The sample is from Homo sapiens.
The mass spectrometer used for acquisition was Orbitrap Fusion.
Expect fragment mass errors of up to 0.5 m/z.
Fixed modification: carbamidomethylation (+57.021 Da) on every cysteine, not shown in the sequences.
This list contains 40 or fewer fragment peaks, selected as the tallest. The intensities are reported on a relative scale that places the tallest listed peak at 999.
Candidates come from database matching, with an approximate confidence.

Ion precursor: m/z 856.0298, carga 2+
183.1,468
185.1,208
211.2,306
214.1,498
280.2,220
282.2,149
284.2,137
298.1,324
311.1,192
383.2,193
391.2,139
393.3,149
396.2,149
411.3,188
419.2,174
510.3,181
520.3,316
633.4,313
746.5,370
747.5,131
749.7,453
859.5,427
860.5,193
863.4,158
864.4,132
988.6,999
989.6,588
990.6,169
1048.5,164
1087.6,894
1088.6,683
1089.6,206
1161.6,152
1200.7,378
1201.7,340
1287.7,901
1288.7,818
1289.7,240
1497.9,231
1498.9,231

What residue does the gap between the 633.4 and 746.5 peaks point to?
The distance between the peaks is 113.1, which fits the residue mass of leucine or isoleucine (L/I), 113.1.

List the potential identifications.
VNPLSLVEIILHVVR[+10.0083]
Probability correct: 99%

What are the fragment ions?
| m/z | ion |
|---|---|
| 185.1 | y1 |
| 214.1 | b2 |
| 284.2 | y2 |
| 311.1 | b3 |
| 383.2 | y3 |
| 396.2 | a4 |
| 520.3 | y4 |
| 633.4 | y5 |
| 746.5 | y6 |
| 747.5 | y6 13C |
| 749.7 | y13 2+ |
| 859.5 | y7 |
| 860.5 | y7 13C |
| 988.6 | y8 |
| 989.6 | y8 13C |
| 1087.6 | y9 |
| 1088.6 | y9 13C |
| 1200.7 | y10 |
| 1201.7 | y10 13C |
| 1287.7 | y11 |
| 1288.7 | y11 13C |
| 1497.9 | y13 |
| 1498.9 | y13 13C |

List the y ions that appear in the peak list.
y1, y2, y3, y4, y5, y6, y7, y8, y9, y10, y11 and y13.

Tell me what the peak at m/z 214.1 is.
The signal at m/z 214.1 corresponds to b2, namely the first 2 residues (VN), charge 1+.

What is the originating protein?
26S proteasome non-ATPase regulatory subunit 13 (PSMD13, Q9UNM6), residues 71 to 85.

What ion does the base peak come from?
m/z 988.6 corresponds to y8, i.e. the last 8 residues (EIILHVVR), charge 1+.